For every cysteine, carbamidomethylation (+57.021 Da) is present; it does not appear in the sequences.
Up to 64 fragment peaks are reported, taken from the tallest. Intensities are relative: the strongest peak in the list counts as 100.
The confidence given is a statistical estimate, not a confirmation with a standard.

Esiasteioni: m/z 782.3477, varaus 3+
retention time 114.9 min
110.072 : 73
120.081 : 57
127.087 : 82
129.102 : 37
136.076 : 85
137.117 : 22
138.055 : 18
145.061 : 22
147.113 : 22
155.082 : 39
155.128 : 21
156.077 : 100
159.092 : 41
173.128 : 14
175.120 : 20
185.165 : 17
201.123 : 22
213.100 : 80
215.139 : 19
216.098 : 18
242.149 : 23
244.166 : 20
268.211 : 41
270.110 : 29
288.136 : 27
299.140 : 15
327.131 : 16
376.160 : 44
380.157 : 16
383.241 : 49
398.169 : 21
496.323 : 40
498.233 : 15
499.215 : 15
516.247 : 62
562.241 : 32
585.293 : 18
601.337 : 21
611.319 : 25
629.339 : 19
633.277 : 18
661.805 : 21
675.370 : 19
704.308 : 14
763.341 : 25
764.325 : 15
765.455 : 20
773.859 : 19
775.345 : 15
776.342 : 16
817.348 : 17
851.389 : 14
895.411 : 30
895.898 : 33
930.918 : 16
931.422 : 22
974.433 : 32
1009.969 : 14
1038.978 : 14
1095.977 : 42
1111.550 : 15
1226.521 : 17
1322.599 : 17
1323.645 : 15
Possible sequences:
- GPN[Deamidated]GASAGVAAQHSQCFAAWYGH [very strong]
Modifications: deamidation on N3 | Calculated monoisotopic mass: 2344.0080 Da | Error: +5.7 ppm | Share of listed intensity explained: 57% | Backbone bonds with an ion: 16 of 22 | Source protein: Pyruvate dehydrogenase E1 component subunit beta, mitochondrial (PDHB, P11177) | Species: Homo sapiens | Stretches of unproven order: G8-V9, A10-H13, S14-C16
Peaks accounted for: 156.077: y1, 213.100: y2, 376.160: y3, 562.241: y4, 633.277: y5, 704.308: y6, 851.389: y7, 1226.521: y10, 817.348: y14^2, 895.411: y16^2, 930.918: y17^2, 974.433: y18^2, 1009.969: y19^2, 1095.977: y21^2, 763.341: y22^3, 155.082: b2, 270.110: b3, 327.131: b4, 398.169: b5, 380.157: b5-18, 127.087: a2, 776.342: p-18^3, 216.098: SQ internal, 242.149: VAA internal, 499.215: PN[Deamidated]GASA internal, 110.072: Imm-H, 120.081: Imm-F, 136.076: Imm-Y, 159.092: Imm-W, 931.422: y17^2 iso1

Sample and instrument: Sample source (organism): Homo sapiens. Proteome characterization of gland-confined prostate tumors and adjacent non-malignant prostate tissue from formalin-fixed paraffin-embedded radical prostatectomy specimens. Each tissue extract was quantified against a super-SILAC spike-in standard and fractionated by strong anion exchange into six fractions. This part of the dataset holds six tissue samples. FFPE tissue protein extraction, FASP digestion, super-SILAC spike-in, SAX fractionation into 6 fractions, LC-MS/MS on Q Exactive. The sample: material: FFPE prostate tissue; extract: whole cell protein extract; method: super-SILAC spike-in, SAX fractionation, Q Exactive. MS2 fragmentation method: HCD.